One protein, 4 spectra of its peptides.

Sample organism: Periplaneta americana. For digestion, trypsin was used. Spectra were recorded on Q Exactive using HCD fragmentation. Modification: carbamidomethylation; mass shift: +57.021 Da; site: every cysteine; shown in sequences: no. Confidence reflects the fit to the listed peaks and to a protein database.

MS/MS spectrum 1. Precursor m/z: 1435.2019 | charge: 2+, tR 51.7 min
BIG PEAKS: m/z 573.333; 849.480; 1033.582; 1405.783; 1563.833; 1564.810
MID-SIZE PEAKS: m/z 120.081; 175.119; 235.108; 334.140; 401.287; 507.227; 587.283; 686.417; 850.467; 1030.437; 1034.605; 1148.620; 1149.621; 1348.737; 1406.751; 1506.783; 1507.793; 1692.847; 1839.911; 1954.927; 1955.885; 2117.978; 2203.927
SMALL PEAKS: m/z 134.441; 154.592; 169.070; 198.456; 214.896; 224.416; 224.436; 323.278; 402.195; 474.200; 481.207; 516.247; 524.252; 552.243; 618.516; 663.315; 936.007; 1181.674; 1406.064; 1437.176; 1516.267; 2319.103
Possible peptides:
1. AN(+0.98)FAFSIYDFEGTGTVDAIYLGDILR [0.95]
What each peak is:
mz,ion
175.119,y1 +R
401.287,y3 +IL
573.333,y5 +GD
686.417,y6 +L
849.480,y7 +Y
1148.620,y10 +DAI
1348.737,y12 +TV
1405.783,y13 +G
1563.833,y15 +GT
1692.847,y16 +E
334.140,b3 +AN(+0.98)F
552.243,b5 +AF
1030.437,b9
524.252,a5
235.108,int FS
481.207,int N(+0.98)FAF
120.081,immonium F

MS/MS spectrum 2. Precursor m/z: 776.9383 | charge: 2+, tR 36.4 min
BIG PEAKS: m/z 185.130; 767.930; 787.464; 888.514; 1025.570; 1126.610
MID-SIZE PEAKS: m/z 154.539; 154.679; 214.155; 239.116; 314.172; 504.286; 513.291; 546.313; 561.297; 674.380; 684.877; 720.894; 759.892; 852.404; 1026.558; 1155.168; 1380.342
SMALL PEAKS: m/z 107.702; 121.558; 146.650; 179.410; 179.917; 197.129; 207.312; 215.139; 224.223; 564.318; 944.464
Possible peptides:
1. LAELTHTLLSLGER [0.99]
What each peak is:
mz,ion
561.297,y5
674.380,y6 +L
787.464,y7 +L
888.514,y8 +T
1025.570,y9 +H
513.291,y9^2+
1126.610,y10 +T
684.877,y12^2+ +EL
185.130,b2 +LA
314.172,b3 +E
504.286,y9-H2O^2+
767.930,precursor-H2O^2+
197.129,int LT-H2O
215.139,int LT
239.116,int TH

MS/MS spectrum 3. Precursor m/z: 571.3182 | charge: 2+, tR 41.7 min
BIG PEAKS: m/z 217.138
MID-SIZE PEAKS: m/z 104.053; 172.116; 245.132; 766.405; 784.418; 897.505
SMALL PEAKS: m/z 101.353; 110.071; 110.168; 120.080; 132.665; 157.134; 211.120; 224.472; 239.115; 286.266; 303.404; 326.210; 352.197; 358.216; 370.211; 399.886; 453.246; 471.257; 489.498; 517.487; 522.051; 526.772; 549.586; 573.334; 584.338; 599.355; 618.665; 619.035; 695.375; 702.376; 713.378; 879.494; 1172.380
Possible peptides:
1. MLLAELTHTL [0.99]
What each peak is:
mz,ion
370.211,y3 +HTL
471.257,y4 +T
584.338,y5 +L
713.378,y6 +E
784.418,y7 +A
897.505,y8 +L
245.132,b2 +ML
358.216,b3 +L
352.197,y3-H2O
453.246,y4-H2O
695.375,y6-H2O
766.405,y7-H2O
879.494,y8-H2O
217.138,a2
211.120,int TH-CO
239.115,int TH
104.053,immonium M
110.071,immonium H

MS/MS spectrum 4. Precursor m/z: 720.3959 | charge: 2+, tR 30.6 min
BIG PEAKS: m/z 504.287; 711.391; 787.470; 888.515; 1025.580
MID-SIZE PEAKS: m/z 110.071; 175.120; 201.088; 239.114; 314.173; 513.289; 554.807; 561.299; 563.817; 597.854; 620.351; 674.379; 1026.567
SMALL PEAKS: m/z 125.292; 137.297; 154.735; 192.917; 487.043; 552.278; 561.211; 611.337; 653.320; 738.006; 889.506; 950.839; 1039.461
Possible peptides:
1. AELTHTLLSLGER [0.99]
What each peak is:
mz,ion
175.120,y1 +R
561.299,y5
674.379,y6 +L
787.470,y7 +L
888.515,y8 +T
1025.580,y9 +H
513.289,y9^2+
563.817,y10^2+ +T
620.351,y11^2+ +L
201.088,b2 +AE
314.173,b3 +L
552.278,b5 +TH
653.320,b6 +T
504.287,y9-H2O^2+
554.807,y10-H2O^2+
711.391,precursor-H2O^2+
239.114,int TH
110.071,immonium H

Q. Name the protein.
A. Myosin light chain alkali (G8XWV3).

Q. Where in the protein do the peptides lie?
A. ANFAFSIYDFEGTGTVDAIYLGDILR (13-38), MLLAELTHTL (102-111), LAELTHTLLSLGER (104-117), AELTHTLLSLGER (105-117).

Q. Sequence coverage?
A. Together they cover 42 out of 151 residues (28%).